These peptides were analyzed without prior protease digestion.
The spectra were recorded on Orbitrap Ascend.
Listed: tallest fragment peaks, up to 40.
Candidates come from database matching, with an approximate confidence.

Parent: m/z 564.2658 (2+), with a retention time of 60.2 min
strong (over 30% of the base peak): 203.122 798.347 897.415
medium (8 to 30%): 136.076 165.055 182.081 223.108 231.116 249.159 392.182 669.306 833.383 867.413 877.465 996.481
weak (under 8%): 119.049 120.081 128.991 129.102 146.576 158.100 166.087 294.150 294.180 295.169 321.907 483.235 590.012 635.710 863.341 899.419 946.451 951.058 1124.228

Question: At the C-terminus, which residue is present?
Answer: It is tyrosine (Y).

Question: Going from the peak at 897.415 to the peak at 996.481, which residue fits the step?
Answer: The residue mass of valine (V) is 99.068, which matches the gap of 99.066.

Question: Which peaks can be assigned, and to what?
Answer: {"y1+": 182.081, "y5+": 669.306, "y6+": 798.347, "y7+": 897.415, "y8+": 996.481, "b2+": 231.116, "b8+": 946.451, "a2+": 203.122, "immonium Y": 136.076}

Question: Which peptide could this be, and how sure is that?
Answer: MVVEERCVY
Posterior probability: 99%